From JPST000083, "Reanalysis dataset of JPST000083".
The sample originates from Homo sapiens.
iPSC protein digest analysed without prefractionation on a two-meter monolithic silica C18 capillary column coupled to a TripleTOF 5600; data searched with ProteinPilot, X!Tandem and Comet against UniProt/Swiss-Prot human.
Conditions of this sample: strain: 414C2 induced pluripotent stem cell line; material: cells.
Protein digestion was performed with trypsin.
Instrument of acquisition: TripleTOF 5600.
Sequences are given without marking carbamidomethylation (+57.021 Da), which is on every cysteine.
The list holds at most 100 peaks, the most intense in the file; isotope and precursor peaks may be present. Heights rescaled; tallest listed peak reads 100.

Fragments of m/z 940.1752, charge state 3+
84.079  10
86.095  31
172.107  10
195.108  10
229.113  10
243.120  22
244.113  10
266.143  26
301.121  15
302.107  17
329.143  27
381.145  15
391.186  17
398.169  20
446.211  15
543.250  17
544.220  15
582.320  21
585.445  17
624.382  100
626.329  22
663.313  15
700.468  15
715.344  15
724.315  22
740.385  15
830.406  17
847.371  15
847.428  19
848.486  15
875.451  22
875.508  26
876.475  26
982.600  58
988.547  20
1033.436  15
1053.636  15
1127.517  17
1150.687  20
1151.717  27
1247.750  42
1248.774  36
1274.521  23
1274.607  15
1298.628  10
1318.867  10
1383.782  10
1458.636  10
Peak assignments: y5 at 585.445, y6 at 700.468, y9 at 982.600, y10 at 1053.636, y11 at 1150.687, y12 at 1247.750, y12(2+) at 624.382, b8 at 715.344, b12 at 1274.521, PGQD internal at 398.169, imm L/I at 86.095
Best hit: AGLGPGDFDWEELLAPPAPGQDLVILK [probable, 90%]
Elemental formula: C131H200N30O39
Precursor error: +15.9 ppm
Intensity explained: 36%
Backbone bonds with an ion: 8 of 26
From protein: ATPase PAAT (PAAT, Q9H8K7)
Position in protein: 36-62
Taxon: Homo sapiens
Order not fixed by the main ion series: A1-F8, D9-E12, L13-A15, P19-Q21, L23-K27